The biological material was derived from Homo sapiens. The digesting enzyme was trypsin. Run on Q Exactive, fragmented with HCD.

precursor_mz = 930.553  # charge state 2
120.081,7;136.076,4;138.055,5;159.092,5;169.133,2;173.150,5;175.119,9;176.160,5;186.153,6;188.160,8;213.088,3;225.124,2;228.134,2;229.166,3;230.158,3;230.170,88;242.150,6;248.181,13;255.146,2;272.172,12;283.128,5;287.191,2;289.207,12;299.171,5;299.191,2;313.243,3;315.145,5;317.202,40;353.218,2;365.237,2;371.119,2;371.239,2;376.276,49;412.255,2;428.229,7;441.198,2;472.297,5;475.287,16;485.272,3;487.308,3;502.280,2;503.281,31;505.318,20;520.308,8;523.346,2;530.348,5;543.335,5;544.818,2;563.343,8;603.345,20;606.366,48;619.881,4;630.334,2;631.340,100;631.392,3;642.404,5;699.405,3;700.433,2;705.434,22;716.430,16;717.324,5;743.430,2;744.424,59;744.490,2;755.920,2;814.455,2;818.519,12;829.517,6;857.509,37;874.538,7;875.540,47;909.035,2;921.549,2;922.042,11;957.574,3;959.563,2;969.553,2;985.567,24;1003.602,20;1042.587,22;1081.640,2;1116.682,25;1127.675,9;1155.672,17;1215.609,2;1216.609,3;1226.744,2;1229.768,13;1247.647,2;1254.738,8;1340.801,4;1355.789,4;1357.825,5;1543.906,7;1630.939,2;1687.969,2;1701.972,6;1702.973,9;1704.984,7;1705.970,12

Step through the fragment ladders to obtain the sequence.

The precursor sits at m/z 930.553 with charge 2+, so the neutral mass is 1859.091 Da.

The y series is read from the C-terminus and starts from water plus a proton (19.018):
y1 376.276: +357.258 = K(+229.16)
y2 505.318: +129.042 = E
y3 606.366: +101.048 = T
y4 705.434: +99.068 = V
y5 818.519: +113.085 = L/I
y6 875.540: +57.021 = G
y7 1003.602: +128.062 = Q
y8 1116.682: +113.080 = L/I
y9 1229.768: +113.086 = L/I
y10 1357.825: +128.057 = Q
y11 1543.906: +186.081 = W
From the last y ion to the intact peptide (MH+): 316.19 = S with the terminal +229.16

b ions, from the N-terminus, starting at a proton (1.007):
b1 317.202: +316.195 = S with the terminal +229.16
b2 503.281: +186.079 = W
b3 631.340: +128.059 = Q
b4 744.424: +113.084 = L/I
b5 857.509: +113.085 = L/I
b6 985.567: +128.058 = Q
b7 1042.587: +57.020 = G
b8 1155.672: +113.085 = L/I
b9 1254.738: +99.066 = V
b10 1355.789: +101.051 = T
Gap from the last b ion to MH+ - H2O: 486.30 = possibly E + K(+229.16)

So the match is [TMT6plex]-SWQILQGLVTEK[TMT6plex], and its mass works out to 1859.092 Da. These steps cannot tell L from I.

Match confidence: secure, 99%
Assignments: 159.092 -> immonium W; 230.170 -> cleaved tag; 242.150 -> QI internal; 289.207 -> a1; 299.171 -> LQG internal; 315.145 -> WQ internal; 317.202 -> b1; 376.276 -> y1; 412.255 -> ILQG internal; 428.229 -> WQI internal; 475.287 -> a2; 485.272 -> b2-H2O; 487.308 -> y2-H2O; 503.281 -> b2; 505.318 -> y2; 603.345 -> a3; 606.366 -> y3; 631.340 -> b3; 705.434 -> y4; 716.430 -> a4; 744.424 -> b4; 818.519 -> y5; 829.517 -> a5; 857.509 -> b5; 875.540 -> y6; 921.549 -> parent-H2O^2; 922.042 -> parent-NH3^2; 957.574 -> a6; 985.567 -> b6; 1003.602 -> y7; 1042.587 -> b7; 1116.682 -> y8; 1127.675 -> a8; 1155.672 -> b8; 1226.744 -> a9; 1229.768 -> y9; 1254.738 -> b9; 1340.801 -> y10-NH3; 1355.789 -> b10; 1357.825 -> y10; 1543.906 -> y11